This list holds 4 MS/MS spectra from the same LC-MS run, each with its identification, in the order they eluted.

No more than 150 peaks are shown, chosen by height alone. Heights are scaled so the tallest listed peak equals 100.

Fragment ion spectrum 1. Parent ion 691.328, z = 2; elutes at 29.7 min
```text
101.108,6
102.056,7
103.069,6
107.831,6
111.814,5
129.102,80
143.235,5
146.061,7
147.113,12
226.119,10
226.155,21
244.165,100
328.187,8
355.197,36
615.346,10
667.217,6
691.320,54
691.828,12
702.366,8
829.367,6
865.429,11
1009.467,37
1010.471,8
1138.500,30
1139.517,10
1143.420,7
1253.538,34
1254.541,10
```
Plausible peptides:
#1 KDEGSYSLEEPK, 0.99
Backbone bonds with an ion: 7 of 11
What each peak is: 147.113 y1; 244.165 y2; 615.346 y5; 702.366 y6; 865.429 y7; 1253.538 y11; 1009.467 b9; 1138.500 b10; 129.102 y1-H2O; 226.155 y2-H2O; 355.197 y3-H2O; 226.119 b2-H2O; 101.108 a1; 102.056 imm. E; 1010.471 b9 isotope; 1254.541 y11 isotope

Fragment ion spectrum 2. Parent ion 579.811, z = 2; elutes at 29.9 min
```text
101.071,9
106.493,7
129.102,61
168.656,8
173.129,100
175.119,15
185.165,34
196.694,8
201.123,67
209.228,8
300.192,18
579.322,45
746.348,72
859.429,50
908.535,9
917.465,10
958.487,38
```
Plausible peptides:
#1 TVVIGEQEQR, 0.90
Backbone bonds with an ion: 4 of 9
What each peak is: 175.119 y1; 746.348 y6; 859.429 y7; 958.487 y8; 201.123 b2; 300.192 b3; 173.129 a2; 101.071 imm. Q

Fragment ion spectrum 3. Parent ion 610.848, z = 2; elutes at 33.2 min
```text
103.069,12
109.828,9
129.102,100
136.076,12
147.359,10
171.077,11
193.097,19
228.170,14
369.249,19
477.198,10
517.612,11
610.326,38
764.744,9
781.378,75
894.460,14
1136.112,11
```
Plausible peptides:
#1 VKVLPTYDASK, 0.90
Backbone bonds with an ion: 3 of 10
What each peak is: 781.378 y7; 894.460 y8; 228.170 b2; 129.102 y1-H2O; 477.198 internal PTYD; 136.076 imm. Y

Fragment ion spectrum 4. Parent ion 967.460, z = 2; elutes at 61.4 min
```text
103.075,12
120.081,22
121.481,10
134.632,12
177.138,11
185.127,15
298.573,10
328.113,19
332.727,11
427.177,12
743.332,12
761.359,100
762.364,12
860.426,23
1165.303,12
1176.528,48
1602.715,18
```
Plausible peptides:
#1 ALFPDDVGC[Carbamidomethyl]VVPSEC[Carbamidomethyl]LR, 0.90
Backbone bonds with an ion: 4 of 16
What each peak is: 761.359 y6; 860.426 y7; 1602.715 y14; 185.127 b2; 328.113 internal PDD; 427.177 internal PDDV; 120.081 imm. F; 762.364 y6 isotope

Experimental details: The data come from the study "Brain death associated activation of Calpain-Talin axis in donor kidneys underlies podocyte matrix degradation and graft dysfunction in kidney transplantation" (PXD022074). Taxon: Homo sapiens. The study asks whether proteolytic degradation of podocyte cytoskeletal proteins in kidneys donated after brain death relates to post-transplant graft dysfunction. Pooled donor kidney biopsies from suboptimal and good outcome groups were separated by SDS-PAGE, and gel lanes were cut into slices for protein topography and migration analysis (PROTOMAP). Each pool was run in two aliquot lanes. Recorded for this sample: run type: fraction series; material: kidney cortex biopsy, pooled; fraction: gel slice 03. The protease here was trypsin. Acquired on Q Exactive HF.